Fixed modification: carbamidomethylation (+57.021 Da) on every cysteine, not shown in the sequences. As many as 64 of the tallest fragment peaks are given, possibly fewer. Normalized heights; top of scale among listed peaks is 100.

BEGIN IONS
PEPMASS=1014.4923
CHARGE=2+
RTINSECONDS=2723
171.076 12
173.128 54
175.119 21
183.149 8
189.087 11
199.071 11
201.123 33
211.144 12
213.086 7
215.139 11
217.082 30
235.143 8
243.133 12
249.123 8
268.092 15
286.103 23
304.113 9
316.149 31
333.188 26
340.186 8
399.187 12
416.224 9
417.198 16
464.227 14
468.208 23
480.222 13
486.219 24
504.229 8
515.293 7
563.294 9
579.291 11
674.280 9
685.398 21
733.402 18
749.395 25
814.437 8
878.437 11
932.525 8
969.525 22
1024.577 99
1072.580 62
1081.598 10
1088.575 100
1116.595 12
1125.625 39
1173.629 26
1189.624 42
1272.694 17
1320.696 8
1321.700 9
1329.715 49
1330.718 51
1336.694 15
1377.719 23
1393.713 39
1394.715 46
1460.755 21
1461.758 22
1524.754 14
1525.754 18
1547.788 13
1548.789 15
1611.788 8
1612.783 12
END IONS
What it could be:
1) SIDTSMGFTPLEGLVM[Oxidation]GTR (99%)
Theoretical neutral mass: 2026.9704 Da
Precursor mass error: -0.2 ppm
Bond coverage: 14 of 18
Source protein: Acetate kinase (ackA, B5Y7W0)
Location: 223-241
Protein's organism: Coprothermobacter proteolyticus
Order taken from the database: S1-I2, P10-L11, G13-L14, G17-T18
Annotation:
175.119 y1
333.188 y3
480.222 y4
579.291 y5
749.395 y7
878.437 y8
1088.575 y10
1189.624 y11
1336.694 y12
1393.713 y13
1524.754 y14
1611.788 y15
201.123 b2
316.149 b3
417.198 b4
504.229 b5
416.224 y4-CH4SO
515.293 y5-CH4SO
685.398 y7-CH4SO
814.437 y8-CH4SO
1024.577 y10-CH4SO
1125.625 y11-CH4SO
1272.694 y12-CH4SO
1329.715 y13-CH4SO
1460.755 y14-CH4SO
1547.788 y15-CH4SO
399.187 b4-H2O
486.219 b5-H2O
674.280 b7-H2O
173.128 a2
286.103 int DTS-H2O
304.113 int DTS
340.186 int PLE
1330.718 y13-CH4SO 13C
1394.715 y13 13C
1461.758 y14-CH4SO 13C
1525.754 y14 13C
1548.789 y15-CH4SO 13C
1612.783 y15 13C

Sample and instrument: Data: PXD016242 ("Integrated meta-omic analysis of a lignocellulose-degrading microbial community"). Conditions of this sample: organism: SEM1b microbial consortium (Ruminiclostridium thermocellum, Coprothermobacter proteolyticus, Methanothermobacter thermautotrophicus and others); material: cells from culture; medium: spruce cellulose medium; time: 18 h. The sample was digested using trypsin. Spectra were acquired by HCD fragmentation; the instrument was Q Exactive.